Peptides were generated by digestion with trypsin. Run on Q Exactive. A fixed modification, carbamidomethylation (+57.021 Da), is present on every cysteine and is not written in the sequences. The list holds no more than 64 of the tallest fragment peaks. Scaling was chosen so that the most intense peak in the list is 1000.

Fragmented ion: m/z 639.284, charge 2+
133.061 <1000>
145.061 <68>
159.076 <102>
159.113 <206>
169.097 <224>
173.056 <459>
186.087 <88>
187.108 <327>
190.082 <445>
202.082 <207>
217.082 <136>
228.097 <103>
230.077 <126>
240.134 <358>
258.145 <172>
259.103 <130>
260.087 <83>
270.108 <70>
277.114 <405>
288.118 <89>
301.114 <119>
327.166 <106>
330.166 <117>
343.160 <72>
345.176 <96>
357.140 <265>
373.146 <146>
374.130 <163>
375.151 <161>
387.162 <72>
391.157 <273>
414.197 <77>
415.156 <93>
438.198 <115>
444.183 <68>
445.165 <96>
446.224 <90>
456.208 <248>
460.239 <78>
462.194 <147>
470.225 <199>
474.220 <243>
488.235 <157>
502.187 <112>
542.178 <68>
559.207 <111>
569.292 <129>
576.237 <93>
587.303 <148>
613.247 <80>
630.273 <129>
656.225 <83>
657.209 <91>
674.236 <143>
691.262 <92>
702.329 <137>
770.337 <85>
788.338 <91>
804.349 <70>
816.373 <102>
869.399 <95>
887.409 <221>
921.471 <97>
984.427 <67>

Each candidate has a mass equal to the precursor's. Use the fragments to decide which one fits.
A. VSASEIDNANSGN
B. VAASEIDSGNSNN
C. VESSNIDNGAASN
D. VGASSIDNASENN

Choice A, VSASEIDNANSGN.

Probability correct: 99%
Annotation: y1 133.061 | SG internal 145.061 | SA internal 159.076 | a2 159.113 | b2-H2O 169.097 | y2-NH3 173.056 | NA internal 186.087 | b2 187.108 | y2 190.082 | NS internal 202.082 | SE internal 217.082 | DN internal 230.077 | b3-H2O 240.134 | b3 258.145 | y3-H2O 259.103 | y3-NH3 260.087 | ASE-H2O internal 270.108 | y3 277.114 | ASE internal 288.118 | DNA internal 301.114 | b4-H2O 327.166 | SEI internal 330.166 | IDN internal 343.160 | b4 345.176 | y4-H2O 373.146 | y4-NH3 374.130 | SASE internal 375.151 | NANS internal 387.162 | y4 391.157 | IDNA internal 414.197 | DNAN internal 415.156 | y5-H2O 444.183 | y5-NH3 445.165 | a5 446.224 | b5-H2O 456.208 | y5 462.194 | b5 474.220 | y6-NH3 559.207 | b6-H2O 569.292 | y6 576.237 | b6 587.303 | prec-H2O^2+ 630.273 | y7-NH3 674.236 | y7 691.262 | b7 702.329 | y8 804.349 | b8 816.373 | b9-H2O 869.399 | b9 887.409 | b10-NH3 984.427